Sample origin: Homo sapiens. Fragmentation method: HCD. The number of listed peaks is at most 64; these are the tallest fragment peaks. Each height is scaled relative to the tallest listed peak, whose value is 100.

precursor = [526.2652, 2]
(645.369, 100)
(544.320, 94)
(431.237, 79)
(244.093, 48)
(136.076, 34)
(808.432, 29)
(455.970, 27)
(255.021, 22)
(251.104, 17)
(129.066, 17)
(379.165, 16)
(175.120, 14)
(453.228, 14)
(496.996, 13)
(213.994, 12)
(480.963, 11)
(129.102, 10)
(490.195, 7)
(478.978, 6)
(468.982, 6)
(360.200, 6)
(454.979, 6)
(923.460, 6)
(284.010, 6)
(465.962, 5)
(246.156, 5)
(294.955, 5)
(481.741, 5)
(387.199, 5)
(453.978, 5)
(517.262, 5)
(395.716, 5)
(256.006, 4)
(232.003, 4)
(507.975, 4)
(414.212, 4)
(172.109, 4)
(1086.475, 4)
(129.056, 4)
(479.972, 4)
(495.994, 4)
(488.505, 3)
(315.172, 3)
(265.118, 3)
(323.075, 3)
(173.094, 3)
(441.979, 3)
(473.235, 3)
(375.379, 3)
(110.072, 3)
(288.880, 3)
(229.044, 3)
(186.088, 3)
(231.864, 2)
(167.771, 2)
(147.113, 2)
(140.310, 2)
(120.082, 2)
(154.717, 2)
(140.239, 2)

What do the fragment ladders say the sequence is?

Charge 2+ and m/z 526.2652 put the neutral mass of the precursor at 1050.516 Da.

In the y series, reading runs from the C-terminus and begins at water plus a proton (19.018):
y1 175.120: +156.102 = R
y2 246.156: +71.036 = A
y3 360.200: +114.044 = N
y4 431.237: +71.037 = A
y5 544.320: +113.083 = L/I
y6 645.369: +101.049 = T
y7 808.432: +163.063 = Y
y8 923.460: +115.028 = D
Whole peptide (MH+) minus the last y ion: 128.06 = a gap that could be Q, or A + G

Stepping through the b ions from the N-terminus, beginning from a proton (1.007):
b(n) 129.066: +128.059 = a gap that could be Q, or A + G
b(n) 244.093: +115.027 = D

These steps get as far as <gap 128.059>DYTLANAR, leaving the gaps open. Each L may be isoleucine.

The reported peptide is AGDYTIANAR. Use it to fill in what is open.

128.059 Da is AG, whose residues add up to 128.059.
Calculated mass 1050.509 Da; observed 1050.516 Da.

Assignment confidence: confident, 99%
Explained peaks: y(1) 175.120, y(2) 246.156, y(3) 360.200, y(4) 431.237, y(5) 544.320, y(6) 645.369, y(7) 808.432, y(8) 923.460, b(2) 129.066, b(3) 244.093, y(4)-NH3 414.212, y(7)-H2O^2+ 395.716, y(8)-H2O^2+ 453.228, y(9)-H2O^2+ 481.741, b(5)-H2O 490.195, precursor-H2O^2+ 517.262, internal AN 186.088, internal YT 265.118, Imm-Y 136.076